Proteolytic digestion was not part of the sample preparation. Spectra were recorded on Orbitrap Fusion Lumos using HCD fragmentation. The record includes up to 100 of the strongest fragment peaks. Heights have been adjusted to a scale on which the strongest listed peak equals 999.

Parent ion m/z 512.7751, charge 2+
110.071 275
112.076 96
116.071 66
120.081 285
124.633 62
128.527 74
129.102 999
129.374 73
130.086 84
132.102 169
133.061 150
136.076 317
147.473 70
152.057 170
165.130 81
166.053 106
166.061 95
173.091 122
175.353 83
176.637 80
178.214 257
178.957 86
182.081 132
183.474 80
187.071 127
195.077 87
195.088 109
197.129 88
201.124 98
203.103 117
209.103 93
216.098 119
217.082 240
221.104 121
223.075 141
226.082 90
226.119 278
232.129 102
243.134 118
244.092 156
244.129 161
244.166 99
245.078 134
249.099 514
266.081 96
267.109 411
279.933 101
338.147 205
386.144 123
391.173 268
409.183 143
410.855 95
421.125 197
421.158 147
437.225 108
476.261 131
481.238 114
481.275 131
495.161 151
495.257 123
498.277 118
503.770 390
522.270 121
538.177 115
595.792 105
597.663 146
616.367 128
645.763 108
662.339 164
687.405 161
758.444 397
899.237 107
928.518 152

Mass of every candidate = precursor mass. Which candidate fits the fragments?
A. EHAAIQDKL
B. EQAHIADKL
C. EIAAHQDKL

EHAAIQDKL, choice A. Counting the matched b and y ions gives 8 for A, 1 for B and 3 for C.

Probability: 99%
Peaks accounted for: 132.102 is y1; 616.367 is y5; 687.405 is y6; 758.444 is y7; 267.109 is b2; 338.147 is b3; 409.183 is b4; 522.270 is b5; 249.099 is b2-18; 391.173 is b4-18; 503.770 is precursor-18^2; 110.071 is imm. H